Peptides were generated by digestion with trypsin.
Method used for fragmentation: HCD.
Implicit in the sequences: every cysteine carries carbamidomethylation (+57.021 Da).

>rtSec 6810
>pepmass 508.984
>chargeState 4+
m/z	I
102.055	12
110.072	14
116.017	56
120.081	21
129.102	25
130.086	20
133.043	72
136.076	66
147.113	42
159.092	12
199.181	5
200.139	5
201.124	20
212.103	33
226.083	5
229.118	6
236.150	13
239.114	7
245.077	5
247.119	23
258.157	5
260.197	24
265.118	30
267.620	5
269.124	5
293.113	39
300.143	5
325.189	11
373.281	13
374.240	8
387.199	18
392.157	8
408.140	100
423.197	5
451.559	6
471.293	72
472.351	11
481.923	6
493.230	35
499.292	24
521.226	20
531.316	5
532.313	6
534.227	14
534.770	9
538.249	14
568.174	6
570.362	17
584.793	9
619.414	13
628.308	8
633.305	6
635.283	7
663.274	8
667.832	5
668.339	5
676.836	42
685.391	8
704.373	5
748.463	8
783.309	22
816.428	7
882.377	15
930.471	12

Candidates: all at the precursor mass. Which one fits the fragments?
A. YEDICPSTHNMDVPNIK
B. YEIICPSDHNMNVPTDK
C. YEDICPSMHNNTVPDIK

Answer: A
The matched b and y ions number 16 for A, 2 for B and 9 for C.

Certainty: near certain
Matched peaks:
mz,ion
408.140,b3
471.293,y4
133.043,imm C(cam)
136.076,imm Y
147.113,y1
676.836,y12²⁺
293.113,b2
493.230,a4
212.103,int PN
265.118,a2
129.102,y1-H2O
260.197,y2
521.226,b4
130.086,y1-NH3
201.124,int DI-CO
570.362,y5
110.072,imm H
236.150,y4²⁺
930.471,y8
102.055,imm E
325.189,int PNI
584.793,y10²⁺
685.391,y6
628.308,y11²⁺
374.240,y3
816.428,y7
239.114,int TH
451.559,y12³⁺
229.118,int DI
245.077,int ED
423.197,int PSTH
668.339,y12-H2O²⁺ isotope
667.832,y12-H2O²⁺